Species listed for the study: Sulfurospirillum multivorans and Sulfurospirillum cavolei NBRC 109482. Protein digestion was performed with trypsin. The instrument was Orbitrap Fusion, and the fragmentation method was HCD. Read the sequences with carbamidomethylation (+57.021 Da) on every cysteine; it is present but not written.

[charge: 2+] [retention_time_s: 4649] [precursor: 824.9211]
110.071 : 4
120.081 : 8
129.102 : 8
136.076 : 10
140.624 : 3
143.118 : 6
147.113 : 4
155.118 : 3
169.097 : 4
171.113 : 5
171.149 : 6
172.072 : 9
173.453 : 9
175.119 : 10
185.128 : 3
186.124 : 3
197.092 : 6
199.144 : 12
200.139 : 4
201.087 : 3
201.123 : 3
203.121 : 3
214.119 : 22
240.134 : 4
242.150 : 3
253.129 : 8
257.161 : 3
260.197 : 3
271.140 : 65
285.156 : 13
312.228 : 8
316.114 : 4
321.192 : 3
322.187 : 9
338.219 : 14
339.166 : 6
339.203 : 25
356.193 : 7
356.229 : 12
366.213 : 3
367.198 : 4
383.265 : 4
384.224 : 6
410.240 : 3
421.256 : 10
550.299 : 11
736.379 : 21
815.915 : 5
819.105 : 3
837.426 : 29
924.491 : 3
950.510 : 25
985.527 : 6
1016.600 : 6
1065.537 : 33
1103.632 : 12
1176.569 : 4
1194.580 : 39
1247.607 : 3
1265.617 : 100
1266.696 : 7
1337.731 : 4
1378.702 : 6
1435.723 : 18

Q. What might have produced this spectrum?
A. {"VNGIAEDLTWEVFR": "secure"}

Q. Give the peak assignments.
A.
  120.081 imm. F
  143.118 internal GI-CO
  171.113 internal GI
  172.072 internal NG
  175.119 y_1
  185.128 internal IA
  186.124 a_2
  197.092 b_2-NH3
  201.087 internal AE
  214.119 b_2
  242.150 internal GIA
  253.129 b_3-H2O
  271.140 b_3
  285.156 internal NGI
  316.114 internal AED
  322.187 y_2
  356.193 internal NGIA
  356.229 a_4
  366.213 b_4-H2O
  367.198 b_4-NH3
  384.224 b_4
  421.256 y_3
  550.299 y_4
  736.379 y_5
  815.915 precursor-H2O++
  837.426 y_6
  950.510 y_7
  1065.537 y_8
  1176.569 y_9-H2O
  1194.580 y_9
  1247.607 y_10-H2O
  1265.617 y_10
  1378.702 y_11
  1435.723 y_12